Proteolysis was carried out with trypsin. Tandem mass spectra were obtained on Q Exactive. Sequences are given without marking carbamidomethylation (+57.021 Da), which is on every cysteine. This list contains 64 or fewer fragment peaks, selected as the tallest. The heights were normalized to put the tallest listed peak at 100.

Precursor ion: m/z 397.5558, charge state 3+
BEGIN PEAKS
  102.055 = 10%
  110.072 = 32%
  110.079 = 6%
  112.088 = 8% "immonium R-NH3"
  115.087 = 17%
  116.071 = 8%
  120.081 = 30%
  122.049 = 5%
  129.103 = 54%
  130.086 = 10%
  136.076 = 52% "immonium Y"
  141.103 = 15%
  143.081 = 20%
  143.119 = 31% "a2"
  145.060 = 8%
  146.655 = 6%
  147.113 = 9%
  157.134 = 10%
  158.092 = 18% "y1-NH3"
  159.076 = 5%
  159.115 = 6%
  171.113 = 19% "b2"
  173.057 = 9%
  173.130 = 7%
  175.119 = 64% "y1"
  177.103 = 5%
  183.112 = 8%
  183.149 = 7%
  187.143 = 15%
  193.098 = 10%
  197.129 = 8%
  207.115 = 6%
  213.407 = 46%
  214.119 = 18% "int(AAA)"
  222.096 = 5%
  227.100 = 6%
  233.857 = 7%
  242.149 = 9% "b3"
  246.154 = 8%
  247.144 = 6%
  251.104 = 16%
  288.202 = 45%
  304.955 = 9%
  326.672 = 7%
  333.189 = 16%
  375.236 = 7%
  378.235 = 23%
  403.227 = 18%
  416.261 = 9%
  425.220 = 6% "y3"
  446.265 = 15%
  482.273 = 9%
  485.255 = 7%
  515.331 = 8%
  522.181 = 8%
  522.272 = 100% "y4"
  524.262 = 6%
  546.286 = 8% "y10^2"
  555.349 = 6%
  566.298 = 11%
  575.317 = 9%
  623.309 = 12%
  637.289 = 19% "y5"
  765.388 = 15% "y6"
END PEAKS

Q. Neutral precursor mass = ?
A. First m/z − 1.00728, then × 3: 1189.646 Da.

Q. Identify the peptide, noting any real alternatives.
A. VAAALKDPSYR
Est. probability: 99%

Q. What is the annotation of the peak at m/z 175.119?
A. Assignment for m/z 175.119: y1, i.e. the last residue (R), charge 1+.

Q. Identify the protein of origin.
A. ESX-1 secretion system protein EccA1 (eccA1, P9WPH9), residues 241 to 251.